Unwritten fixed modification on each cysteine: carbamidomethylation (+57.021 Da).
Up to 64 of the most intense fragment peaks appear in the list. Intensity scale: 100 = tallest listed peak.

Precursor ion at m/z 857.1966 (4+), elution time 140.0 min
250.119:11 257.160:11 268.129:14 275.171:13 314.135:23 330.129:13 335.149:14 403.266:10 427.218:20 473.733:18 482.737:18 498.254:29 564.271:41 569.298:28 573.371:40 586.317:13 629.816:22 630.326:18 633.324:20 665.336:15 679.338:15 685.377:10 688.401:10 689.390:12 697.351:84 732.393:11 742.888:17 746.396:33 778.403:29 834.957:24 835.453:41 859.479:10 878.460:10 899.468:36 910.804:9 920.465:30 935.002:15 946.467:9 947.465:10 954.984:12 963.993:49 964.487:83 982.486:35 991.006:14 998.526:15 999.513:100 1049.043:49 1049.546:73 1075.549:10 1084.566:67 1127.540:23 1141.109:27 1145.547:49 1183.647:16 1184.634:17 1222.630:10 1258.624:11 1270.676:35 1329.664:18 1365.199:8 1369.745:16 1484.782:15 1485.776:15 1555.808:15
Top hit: SPELAAQPSTYLAVAEELADVSGKYFDGLKQK
Probability: 0.98
Other possibilities: none in contention
Chemical formula: C154H241N37O51; Precursor mass error: +5.0 ppm; Share of listed intensity explained: 78%; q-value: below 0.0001; Source protein: Retinol dehydrogenase 13 (RDH13, Q8NBN7); Residues: 263-294; Neutral mass: 3424.757 Da; Residues the ladder does not order: S1-E3, P8-T10, G23-K24, Y25-F26, G28-L29, Q31-K32
Fragment matches:
- y2-H2O, 257.16
- y2, 275.17
- b3, 314.14
- int(AEE), 330.13
- y3, 403.27
- b4, 427.22
- b5, 498.25
- b6, 569.30
- y5, 573.37
- int(PSTYLA), 633.32
- b7-H2O, 679.34
- y12 2+, 685.38
- y6, 688.40
- b7, 697.35
- y13 2+, 742.89
- y14 2+, 778.40
- y15 2+, 834.96
- y15 2+ isotope, 835.45
- y16 2+, 899.47
- y17-H2O 2+, 954.98
- y17 2+, 963.99
- y17 2+ isotope, 964.49
- b10, 982.49
- y18-NH3 2+, 991.01
- y8, 998.53
- y18 2+, 999.51
- y19 2+, 1049.04
- y19 2+ isotope, 1049.55
- y20-H2O 2+, 1075.55
- y20 2+, 1084.57
- b11-H2O, 1127.54
- y21 2+, 1141.11
- b11, 1145.55
- y10, 1183.65
- y22 2+, 1222.63
- b12, 1258.62
- y11, 1270.68
- b13, 1329.66
- y25 2+, 1365.20
- y12, 1369.75
- y13, 1484.78
- y13 isotope, 1485.78
- y14, 1555.81

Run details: The study's record names Homo sapiens and Mus musculus. The enzyme used for digestion was trypsin. MS/MS acquired on Q Exactive.